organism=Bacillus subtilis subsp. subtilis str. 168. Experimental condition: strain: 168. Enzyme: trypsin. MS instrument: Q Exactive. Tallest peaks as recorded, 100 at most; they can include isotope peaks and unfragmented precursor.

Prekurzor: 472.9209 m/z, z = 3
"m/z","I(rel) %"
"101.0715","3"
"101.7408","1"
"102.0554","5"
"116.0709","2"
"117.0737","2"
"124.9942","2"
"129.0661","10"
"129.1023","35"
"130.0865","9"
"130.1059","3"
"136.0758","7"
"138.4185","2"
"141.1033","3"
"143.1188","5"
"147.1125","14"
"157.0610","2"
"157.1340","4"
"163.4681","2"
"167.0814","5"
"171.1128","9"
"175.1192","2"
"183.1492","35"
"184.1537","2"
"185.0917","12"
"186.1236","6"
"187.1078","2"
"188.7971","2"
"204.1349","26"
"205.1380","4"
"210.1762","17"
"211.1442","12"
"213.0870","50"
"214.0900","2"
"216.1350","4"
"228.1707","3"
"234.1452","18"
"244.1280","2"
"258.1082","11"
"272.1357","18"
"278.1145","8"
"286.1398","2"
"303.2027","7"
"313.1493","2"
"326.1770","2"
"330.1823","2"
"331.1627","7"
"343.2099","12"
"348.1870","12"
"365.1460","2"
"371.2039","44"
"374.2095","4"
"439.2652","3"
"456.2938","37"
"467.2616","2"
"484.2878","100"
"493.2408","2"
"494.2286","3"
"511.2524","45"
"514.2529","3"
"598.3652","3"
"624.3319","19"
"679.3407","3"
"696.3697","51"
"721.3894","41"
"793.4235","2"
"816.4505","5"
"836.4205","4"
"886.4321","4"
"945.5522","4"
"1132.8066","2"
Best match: RDVLPDPIYNSK - near certain, 99%
Elemental formula: C63H101N17O20
Calculated monoisotopic mass: 1415.7409 Da
Mass error: -0.0 ppm
Intensity explained: 79%
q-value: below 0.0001
Protein match: Small ribosomal subunit protein uS7 (rpsG, P21469)
Location: 10-21
Species: Bacillus subtilis
Observed mass: 1415.741 Da
Residues the ladder does not order: R1-D2
Ion assignments: {"129.1023": "y1-H2O+", "130.0865": "y1-NH3+", "130.1059": "y1-H2O+ isotope", "136.0758": "immonium Y", "147.1125": "y1+", "183.1492": "int. LP-CO", "184.1537": "int. LP-CO isotope", "185.0917": "int. PD-CO", "211.1442": "int. LP", "213.0870": "int. PD", "214.0900": "int. PD isotope", "216.1350": "y2-H2O+", "234.1452": "y2+", "272.1357": "b2+", "278.1145": "int. YN", "330.1823": "y3-H2O+", "331.1627": "y3-NH3+", "343.2099": "a3+", "348.1870": "y3+", "365.1460": "int. YNS", "371.2039": "b3+", "374.2095": "int. PIY", "456.2938": "a4+", "467.2616": "b4-NH3+", "484.2878": "b4+", "493.2408": "y4-H2O+", "494.2286": "y4-NH3+", "511.2524": "y4+", "624.3319": "y5+", "679.3407": "b6-NH3+", "696.3697": "b6+", "721.3894": "y6+", "793.4235": "b7+", "836.4205": "y7+"}